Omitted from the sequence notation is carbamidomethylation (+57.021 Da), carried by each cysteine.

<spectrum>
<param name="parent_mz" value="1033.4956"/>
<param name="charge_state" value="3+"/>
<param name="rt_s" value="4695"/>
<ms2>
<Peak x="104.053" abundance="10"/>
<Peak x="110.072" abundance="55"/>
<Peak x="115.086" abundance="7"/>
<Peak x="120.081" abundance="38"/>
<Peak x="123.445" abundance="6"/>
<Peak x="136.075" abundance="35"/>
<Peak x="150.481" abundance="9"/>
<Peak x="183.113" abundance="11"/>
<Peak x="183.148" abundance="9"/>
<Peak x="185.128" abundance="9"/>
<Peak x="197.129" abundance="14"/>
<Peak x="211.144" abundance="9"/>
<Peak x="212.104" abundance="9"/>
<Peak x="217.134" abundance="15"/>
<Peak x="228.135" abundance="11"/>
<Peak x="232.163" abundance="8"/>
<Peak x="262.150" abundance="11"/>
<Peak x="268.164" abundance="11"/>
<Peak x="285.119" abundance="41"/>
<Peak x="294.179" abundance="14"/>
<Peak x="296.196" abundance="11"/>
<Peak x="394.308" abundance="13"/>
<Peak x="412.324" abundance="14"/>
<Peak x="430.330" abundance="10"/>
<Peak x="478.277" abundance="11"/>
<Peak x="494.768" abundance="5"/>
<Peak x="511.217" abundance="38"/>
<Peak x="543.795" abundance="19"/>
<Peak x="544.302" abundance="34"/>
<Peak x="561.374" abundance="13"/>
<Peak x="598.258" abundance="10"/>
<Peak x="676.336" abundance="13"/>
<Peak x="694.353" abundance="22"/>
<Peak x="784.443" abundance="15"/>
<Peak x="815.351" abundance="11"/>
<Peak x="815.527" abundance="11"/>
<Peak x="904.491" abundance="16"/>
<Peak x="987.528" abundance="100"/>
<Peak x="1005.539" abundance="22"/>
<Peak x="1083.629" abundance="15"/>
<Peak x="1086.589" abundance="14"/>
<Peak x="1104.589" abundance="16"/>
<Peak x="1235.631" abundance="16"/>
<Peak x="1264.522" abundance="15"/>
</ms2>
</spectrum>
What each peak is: 285.119 [y2 +HE] | 511.217 [y4 +PE] | 228.135 [b3 +GAV] | 478.277 [b5 +LH] | 694.353 [b7 +SE] | 904.491 [b9 +PL] | 1005.539 [b10 +T] | 1235.631 [b12 +VM] | 676.336 [b7-H2O] | 987.528 [b10-H2O] | 1086.589 [b11-H2O] | 543.795 [b11-H2O^2] | 183.148 [int PL-CO] | 211.144 [int PL] | 104.053 [imm M] | 110.072 [imm H] | 120.081 [imm F] | 136.075 [imm Y]
Likeliest peptide: GAVLHSEPLTVMVLTATDPFEYESPEHE (prob. 0.90)
Elemental formula: C138H208N32O47S
Monoisotopic mass: 3097.4590 Da
Error: +1.9 ppm
Intensity explained: 60%
Bonds covered: 8 of 27
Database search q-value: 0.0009
Observed mass: 3097.465 Da
Cleavage: one end was not made by the enzyme
Order not fixed by the main ion series: G1-V3, L4-H5, S6-E7, P8-L9, V11-M12, V13-S24, P25-E26, H27-E28

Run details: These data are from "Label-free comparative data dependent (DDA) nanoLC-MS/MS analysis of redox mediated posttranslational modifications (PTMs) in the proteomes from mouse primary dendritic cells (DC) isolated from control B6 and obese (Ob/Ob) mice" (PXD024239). The origin of the sample is Mus musculus. Protease for the digest: trypsin. The mass spectrometer was Q Exactive HF.